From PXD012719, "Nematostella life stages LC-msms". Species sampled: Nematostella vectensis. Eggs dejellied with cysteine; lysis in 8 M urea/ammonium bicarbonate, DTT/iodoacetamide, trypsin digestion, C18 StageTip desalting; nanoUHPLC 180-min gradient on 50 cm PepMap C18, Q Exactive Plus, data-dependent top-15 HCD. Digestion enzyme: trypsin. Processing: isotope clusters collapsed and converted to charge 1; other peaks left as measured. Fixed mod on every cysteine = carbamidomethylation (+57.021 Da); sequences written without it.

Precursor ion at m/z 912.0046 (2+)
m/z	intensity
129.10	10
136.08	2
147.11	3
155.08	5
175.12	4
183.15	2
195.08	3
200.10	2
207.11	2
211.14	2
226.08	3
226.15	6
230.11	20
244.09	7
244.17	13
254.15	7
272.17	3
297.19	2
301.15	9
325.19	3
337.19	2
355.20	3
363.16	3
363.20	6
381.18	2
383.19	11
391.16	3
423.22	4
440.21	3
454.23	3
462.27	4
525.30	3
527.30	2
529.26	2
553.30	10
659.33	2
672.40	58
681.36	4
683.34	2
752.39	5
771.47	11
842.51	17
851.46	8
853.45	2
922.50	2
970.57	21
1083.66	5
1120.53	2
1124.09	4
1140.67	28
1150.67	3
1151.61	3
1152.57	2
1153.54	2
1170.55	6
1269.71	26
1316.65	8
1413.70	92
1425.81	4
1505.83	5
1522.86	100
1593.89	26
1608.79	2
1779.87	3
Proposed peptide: TQAPGVEGLQAVPIVTSR
How sure: 99%
PTMs: none | Formula: C79H135N23O26 | Share of listed intensity explained: 64% | Bond coverage: 13 of 17 | Source protein: Ig-like domain-containing protein (NEMVEDRAFT_v1g4493, A7TCD9) | Taxon: Nematostella vectensis | Observed mass: 1821.995 Da
Fragment assignments:
y(15)	1522.86
y(6)	672.40
y(11)	1140.67
y(16)	1593.89
y(12)	1269.71
y(9)	970.57
b(2)	230.11
y(8)	842.51
y(7)	771.47
internal PGVE	383.19
internal PGVEGL	553.30
b(3)	301.15
internal PGV	254.15
y(3)	363.20
y(15)-17	1505.83
y(10)	1083.66
internal PG	155.08
y(1)	175.12
y(4)	462.27
y(14)	1425.81
internal APGV	325.19
b(12)	1151.61
internal PGVEG	440.21
b(7)	683.34
internal QA	200.10
internal PI-28	183.15
b(4)-17	381.18
b(9)	853.45
internal PI	211.14